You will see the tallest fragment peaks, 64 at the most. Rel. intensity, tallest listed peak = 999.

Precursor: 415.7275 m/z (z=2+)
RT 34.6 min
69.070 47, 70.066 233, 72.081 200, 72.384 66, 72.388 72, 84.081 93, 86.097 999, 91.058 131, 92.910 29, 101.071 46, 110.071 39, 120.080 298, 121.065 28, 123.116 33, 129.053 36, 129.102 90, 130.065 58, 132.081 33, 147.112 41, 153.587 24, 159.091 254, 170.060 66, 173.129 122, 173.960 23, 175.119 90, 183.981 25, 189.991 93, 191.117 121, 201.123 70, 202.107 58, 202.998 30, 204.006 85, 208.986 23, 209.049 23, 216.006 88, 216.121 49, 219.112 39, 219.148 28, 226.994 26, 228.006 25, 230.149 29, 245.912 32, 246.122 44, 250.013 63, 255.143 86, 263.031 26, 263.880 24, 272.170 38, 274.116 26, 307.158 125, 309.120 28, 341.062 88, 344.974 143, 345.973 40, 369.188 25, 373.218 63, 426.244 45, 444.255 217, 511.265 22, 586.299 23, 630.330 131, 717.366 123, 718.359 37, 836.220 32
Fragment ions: {"imm P": 70.066, "imm L/I": 86.097, "imm W": 159.091, "a2": 173.129, "y1": 175.119, "b2": 201.123, "internal SW-CO": 246.122, "y2-NH3": 255.143, "y2": 272.170, "internal SW": 274.116, "y5-NH3^2+": 307.158, "b3-H2O": 369.188, "y3": 373.218, "y4-H2O": 426.244, "y4": 444.255, "y5": 630.330, "y6": 717.366}
Shortlist:
1) ISWATPR: firm, 99%
Chemical formula: C38H59N11O10
Theoretical neutral mass: 829.4446 Da
Protein match: HTH luxR-type domain-containing protein (NITMOv2_1813, A0A0K2GBB2)

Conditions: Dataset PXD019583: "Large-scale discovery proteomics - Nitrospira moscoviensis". In terms of species, the sample is from Nitrospira moscoviensis. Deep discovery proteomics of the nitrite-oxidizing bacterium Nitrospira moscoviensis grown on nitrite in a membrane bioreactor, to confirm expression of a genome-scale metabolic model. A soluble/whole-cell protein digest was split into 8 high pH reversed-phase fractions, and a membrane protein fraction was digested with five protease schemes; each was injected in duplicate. Experimental condition: run type: fraction series; strain: M-1; genome: NZ_CP011801.1; material: cells; medium: NOB mineral salts medium with nitrite; setting: membrane bioreactor, steady state; extract: soluble protein fraction, high pH reversed-phase fractionated; fraction: high pH fraction 6. Proteins were proteolysed with trypsin. Spectra from Q Exactive.